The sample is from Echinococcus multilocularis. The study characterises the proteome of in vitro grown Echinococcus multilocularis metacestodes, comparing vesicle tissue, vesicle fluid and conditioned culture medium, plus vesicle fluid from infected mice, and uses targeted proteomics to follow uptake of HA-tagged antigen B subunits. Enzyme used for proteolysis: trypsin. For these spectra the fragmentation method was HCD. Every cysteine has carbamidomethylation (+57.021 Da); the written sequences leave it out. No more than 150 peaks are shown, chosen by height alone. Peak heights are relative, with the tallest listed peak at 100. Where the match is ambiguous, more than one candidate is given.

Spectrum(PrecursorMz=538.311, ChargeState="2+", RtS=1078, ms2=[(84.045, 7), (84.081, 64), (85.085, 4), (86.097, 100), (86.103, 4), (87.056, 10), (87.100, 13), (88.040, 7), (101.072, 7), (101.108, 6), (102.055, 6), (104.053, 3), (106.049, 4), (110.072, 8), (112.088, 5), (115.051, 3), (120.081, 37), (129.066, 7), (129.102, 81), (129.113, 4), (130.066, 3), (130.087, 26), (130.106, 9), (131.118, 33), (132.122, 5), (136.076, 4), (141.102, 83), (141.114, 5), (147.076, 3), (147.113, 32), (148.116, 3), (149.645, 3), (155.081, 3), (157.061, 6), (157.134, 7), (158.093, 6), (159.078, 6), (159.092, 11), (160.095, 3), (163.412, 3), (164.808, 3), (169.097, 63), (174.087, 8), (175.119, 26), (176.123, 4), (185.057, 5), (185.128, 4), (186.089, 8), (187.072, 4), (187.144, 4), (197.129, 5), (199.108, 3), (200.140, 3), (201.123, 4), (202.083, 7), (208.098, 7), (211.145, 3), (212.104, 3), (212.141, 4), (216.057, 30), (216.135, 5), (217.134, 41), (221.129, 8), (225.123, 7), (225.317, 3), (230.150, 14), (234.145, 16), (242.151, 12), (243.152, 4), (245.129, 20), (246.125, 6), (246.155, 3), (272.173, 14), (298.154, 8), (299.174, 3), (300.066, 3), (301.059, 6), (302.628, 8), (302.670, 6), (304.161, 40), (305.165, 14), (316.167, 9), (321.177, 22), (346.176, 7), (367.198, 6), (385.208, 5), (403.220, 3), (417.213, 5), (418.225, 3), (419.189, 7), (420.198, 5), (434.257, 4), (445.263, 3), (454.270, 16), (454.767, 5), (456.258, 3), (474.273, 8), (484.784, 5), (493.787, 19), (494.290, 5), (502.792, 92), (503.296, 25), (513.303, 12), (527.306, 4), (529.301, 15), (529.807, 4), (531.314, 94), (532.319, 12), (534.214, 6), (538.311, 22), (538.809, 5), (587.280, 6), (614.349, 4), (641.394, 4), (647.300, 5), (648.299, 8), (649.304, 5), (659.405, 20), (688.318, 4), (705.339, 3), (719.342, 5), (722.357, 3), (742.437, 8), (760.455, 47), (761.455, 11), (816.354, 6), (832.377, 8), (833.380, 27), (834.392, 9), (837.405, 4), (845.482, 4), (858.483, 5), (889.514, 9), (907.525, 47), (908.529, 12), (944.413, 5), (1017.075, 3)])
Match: APFTKPLSSK
Estimated confidence: confident
Could also be: none
Monoisotopic mass: 1074.6073 Da
Share of listed intensity explained: 66%
Cleavages seen: 9 of 9
Specificity: one end was not made by the enzyme
Fragment ions: 84.081 is K-17 immonium, 85.085 is K-17 immonium iso1, 86.097 is L/I immonium, 87.100 is L/I immonium iso1, 101.108 is K immonium, 120.081 is F immonium, 129.102 is y1-18, 130.087 is y1-17, 141.102 is a2, 147.113 is y1, 148.116 is y1 iso1, 169.097 is b2, 201.123 is internal LS, 211.145 is internal PL, 212.141 is internal TK-18, 216.135 is y2-18, 217.134 is internal PF-28, 230.150 is internal TK, 234.145 is y2, 245.129 is internal PF, 298.154 is b3-18, 316.167 is b3, 321.177 is y3, 346.176 is internal PFT, 385.208 is internal PLSS, 417.213 is b4, 434.257 is y4, 445.263 is y8-18^2, 454.270 is y8^2, 454.767 is y8^2 iso1, 456.258 is b9-18^2, 474.273 is internal PFTK, 493.787 is y9-18^2, 494.290 is y9-18^2 iso1, 502.792 is y9^2, 503.296 is y9^2 iso1, 513.303 is y5-18, 529.301 is precursor-18^2, 529.807 is precursor-18^2 iso1, 531.314 is y5, 532.319 is y5 iso1, 538.311 is precursor^2, 538.809 is precursor^2 iso1, 641.394 is y6-18, 659.405 is y6, 760.455 is y7, 761.455 is y7 iso1, 889.514 is y8-18, 907.525 is y8, 908.529 is y8 iso1